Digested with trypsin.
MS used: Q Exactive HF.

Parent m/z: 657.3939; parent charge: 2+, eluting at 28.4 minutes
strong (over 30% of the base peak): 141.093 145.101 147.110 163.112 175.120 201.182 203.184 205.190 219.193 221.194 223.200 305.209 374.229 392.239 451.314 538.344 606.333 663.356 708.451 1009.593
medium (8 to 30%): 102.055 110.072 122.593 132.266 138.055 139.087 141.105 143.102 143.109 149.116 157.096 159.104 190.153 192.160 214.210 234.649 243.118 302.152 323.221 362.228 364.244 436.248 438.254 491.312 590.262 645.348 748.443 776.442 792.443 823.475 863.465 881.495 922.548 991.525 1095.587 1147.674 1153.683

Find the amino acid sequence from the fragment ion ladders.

The precursor sits at m/z 657.3939 with charge 2+, so the neutral mass is 1312.773 Da.

y ions, from the C-terminus, starting at water plus a proton (19.018):
y1 451.314: +432.296 = K(+304.21)
y2 538.344: +87.030 = S
y4 708.451: +170.107 = a gap (could be A + V, or G + L/I, in either order)
y5 823.475: +115.024 = D
y6 922.548: +99.073 = V
Beyond the last y ion, up to the whole peptide (MH+): 391.23 = S with the terminal +304.21

b-ion ladder, read starting at the N-terminus, from a single proton (1.007):
b1 392.239: +391.232 = S with the terminal +304.21
b2 491.312: +99.073 = V
b3 606.333: +115.021 = D
b4 663.356: +57.023 = G
b5 776.442: +113.086 = L/I
b6 863.465: +87.023 = S
The last b ion falls 432.30 short of MH+ minus water, which corresponds to K(+304.21)

The match is (+304.21)-SVDGISK(+304.21) (calculated mass 1312.781 Da). The ladders do not distinguish L from I.

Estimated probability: 0.99
Fragment matches: tag ion 305.209 | a1 364.244 | b1 392.239 | y1 451.314 | b2 491.312 | y2 538.344 | b3 606.333 | b4-H2O 645.348 | b4 663.356 | y4 708.451 | a5 748.443 | b5 776.442 | y5 823.475 | b6 863.465 | y6 922.548